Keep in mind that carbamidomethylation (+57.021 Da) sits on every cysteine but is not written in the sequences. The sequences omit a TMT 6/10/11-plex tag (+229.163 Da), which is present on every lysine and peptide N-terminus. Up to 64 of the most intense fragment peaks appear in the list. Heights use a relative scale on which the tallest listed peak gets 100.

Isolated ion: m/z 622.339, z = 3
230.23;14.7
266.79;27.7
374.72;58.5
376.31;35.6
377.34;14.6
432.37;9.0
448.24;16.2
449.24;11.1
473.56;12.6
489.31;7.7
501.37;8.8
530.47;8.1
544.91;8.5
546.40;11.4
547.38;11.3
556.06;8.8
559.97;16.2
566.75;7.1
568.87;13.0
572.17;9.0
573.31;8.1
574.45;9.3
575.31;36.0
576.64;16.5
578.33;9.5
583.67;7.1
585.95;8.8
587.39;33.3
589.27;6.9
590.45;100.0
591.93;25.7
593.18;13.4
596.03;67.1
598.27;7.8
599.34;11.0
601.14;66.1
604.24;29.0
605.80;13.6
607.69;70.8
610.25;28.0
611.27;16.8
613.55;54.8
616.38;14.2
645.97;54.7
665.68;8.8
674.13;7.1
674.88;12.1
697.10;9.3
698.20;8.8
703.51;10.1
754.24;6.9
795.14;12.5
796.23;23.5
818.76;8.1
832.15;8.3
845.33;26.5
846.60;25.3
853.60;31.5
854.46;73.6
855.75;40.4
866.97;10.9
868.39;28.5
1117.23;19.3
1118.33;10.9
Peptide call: TEDVNTLDSEKR (confidence 90%)
Bond coverage: 5 of 11 | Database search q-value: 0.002 | Source protein: Serine/threonine-protein phosphatase 6 regulatory ankyrin repeat subunit B (ANKRD44, Q8N8A2) | Protein positions: 31-42 | Organism: Homo sapiens | Order not fixed by the main ion series: T1-E2, N5-D8, S9-E10, K11-R12
Explained peaks:
266.79	y2++
374.72	y4++
432.37	y5++ or a2
575.31	b3
596.03	y8++
616.38	precursor-H2O+++
645.97	y9++
674.13	b4
703.51	y10++

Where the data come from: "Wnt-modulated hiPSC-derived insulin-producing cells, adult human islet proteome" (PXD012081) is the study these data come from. organism=Homo sapiens. Proteolytic enzyme: trypsin. Spectra were acquired by CID fragmentation; the instrument was Orbitrap Fusion. Fragments were measured at unit resolution, so match them within 0.5 m/z.